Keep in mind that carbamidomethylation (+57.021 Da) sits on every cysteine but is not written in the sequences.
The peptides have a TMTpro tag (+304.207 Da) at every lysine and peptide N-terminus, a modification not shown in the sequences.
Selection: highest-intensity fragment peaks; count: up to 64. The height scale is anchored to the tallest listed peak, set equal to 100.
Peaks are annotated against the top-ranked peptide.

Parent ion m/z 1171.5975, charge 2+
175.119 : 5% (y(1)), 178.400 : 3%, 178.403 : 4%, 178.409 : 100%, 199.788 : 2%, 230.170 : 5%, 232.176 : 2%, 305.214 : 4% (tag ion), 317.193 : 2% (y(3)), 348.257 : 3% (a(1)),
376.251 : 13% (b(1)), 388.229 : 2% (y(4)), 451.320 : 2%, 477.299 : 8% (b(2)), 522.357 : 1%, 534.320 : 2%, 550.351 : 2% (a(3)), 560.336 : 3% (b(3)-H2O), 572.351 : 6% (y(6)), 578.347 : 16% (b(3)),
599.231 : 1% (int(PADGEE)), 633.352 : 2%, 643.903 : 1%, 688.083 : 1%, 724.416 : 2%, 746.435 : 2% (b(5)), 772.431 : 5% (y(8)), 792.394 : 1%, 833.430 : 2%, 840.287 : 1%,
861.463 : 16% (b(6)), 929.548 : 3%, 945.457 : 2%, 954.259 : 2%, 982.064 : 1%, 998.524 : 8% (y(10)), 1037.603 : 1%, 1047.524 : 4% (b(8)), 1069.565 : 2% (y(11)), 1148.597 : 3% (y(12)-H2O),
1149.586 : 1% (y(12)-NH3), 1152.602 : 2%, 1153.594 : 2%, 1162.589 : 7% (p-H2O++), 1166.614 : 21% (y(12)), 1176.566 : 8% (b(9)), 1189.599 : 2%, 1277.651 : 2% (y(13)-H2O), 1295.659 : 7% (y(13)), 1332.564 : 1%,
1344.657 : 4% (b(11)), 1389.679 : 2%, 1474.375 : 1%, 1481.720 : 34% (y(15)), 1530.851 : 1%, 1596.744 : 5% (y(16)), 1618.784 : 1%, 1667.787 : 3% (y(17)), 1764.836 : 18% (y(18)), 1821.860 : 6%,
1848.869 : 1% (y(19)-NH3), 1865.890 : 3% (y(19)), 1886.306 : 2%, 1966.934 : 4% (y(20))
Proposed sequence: ATTPADGEEPAPEAEALAAAR - firm
Theoretical neutral mass: 2341.1722 Da
Backbone bonds with an ion: 15 of 20
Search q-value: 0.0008
Protein: EKC/KEOPS complex subunit TP53RK (TP53RK, Q96S44)
Location: 6-26
Neutral mass: 2341.180 Da
Residues whose order the peaks leave open: G7-E8, P12-E13, A14-E15, A16-L17

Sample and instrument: Taxonomy: Homo sapiens. Experimental condition: strain: HCT116; material: cell lysate; extract: soluble fraction after 48-58 °C heat gradient; multiplexed treatments: water control, O-acetyl-ADP-ribose, ADP-ribose, nicotinamide, NAD, AMP (1 mM each). The proteins underwent trypsin digestion. For these measurements the instrument was Orbitrap Fusion Lumos and fragmentation was done by HCD.